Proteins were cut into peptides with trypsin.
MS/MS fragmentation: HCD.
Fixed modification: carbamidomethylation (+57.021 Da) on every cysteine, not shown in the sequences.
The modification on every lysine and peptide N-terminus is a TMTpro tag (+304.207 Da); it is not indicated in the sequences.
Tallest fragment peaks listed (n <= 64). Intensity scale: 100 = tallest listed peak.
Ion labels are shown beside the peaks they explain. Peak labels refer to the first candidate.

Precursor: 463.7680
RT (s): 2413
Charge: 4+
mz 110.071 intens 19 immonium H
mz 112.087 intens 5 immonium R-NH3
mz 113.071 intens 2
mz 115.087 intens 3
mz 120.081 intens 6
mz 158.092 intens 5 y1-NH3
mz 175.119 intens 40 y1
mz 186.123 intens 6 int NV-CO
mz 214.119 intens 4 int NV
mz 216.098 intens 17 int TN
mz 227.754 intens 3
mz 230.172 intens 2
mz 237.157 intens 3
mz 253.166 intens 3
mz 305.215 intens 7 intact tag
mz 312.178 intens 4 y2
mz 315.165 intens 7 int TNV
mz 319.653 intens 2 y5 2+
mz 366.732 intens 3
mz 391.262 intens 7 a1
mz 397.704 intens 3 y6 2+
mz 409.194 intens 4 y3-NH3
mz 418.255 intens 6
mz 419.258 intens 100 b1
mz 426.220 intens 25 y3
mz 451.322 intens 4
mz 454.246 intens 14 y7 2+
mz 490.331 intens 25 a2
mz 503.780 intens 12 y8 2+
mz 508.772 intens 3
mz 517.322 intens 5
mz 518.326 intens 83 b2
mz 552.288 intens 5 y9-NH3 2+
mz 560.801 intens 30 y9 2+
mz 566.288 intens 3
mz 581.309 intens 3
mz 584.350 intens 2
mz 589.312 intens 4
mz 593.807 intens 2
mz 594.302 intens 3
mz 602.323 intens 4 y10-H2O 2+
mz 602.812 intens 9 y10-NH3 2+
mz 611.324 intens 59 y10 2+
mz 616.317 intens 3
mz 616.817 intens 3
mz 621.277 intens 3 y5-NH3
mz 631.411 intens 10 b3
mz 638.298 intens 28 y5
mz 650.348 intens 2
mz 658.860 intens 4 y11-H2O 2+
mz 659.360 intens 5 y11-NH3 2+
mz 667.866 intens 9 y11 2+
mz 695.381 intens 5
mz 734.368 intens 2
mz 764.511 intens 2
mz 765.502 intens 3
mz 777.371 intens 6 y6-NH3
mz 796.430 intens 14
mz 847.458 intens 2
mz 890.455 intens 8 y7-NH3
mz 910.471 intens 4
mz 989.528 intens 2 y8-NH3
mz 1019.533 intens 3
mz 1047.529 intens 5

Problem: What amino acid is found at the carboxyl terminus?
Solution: Arginine (R)

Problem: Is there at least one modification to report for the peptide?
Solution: None.

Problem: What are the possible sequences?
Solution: {"NVLTNVLRPDNHR": 0.99}